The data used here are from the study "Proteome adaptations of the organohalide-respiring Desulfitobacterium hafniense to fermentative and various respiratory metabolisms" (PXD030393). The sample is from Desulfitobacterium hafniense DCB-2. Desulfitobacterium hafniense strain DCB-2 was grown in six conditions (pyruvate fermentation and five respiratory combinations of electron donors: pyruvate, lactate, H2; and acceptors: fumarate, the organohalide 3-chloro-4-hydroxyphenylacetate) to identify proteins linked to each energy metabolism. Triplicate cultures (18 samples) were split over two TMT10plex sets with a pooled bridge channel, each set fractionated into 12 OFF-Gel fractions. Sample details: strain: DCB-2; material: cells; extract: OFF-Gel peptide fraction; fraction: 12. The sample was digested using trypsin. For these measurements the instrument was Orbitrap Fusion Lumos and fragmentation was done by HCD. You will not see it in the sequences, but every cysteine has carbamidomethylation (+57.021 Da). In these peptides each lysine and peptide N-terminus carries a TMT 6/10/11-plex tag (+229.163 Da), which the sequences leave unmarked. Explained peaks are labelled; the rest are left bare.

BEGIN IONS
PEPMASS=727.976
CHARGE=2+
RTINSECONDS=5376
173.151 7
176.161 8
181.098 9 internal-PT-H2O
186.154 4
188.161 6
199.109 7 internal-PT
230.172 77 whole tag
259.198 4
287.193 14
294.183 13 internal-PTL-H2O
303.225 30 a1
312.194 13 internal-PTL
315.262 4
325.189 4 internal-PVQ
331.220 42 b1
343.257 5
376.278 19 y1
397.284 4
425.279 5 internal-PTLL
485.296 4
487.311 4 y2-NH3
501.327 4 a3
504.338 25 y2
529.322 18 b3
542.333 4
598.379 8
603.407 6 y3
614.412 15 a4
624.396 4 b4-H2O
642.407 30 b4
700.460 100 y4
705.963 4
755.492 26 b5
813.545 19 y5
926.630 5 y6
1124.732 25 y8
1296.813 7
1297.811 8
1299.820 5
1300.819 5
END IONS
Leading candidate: TPTLLPVQK
Confidence: 0.99
Elemental formula: C62[13C]8H121N13[15N]2O17
Monoisotopic mass: 1453.9274 Da
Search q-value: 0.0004
Species: Desulfitobacterium hafniense
Residues whose order the peaks leave open: P2-T3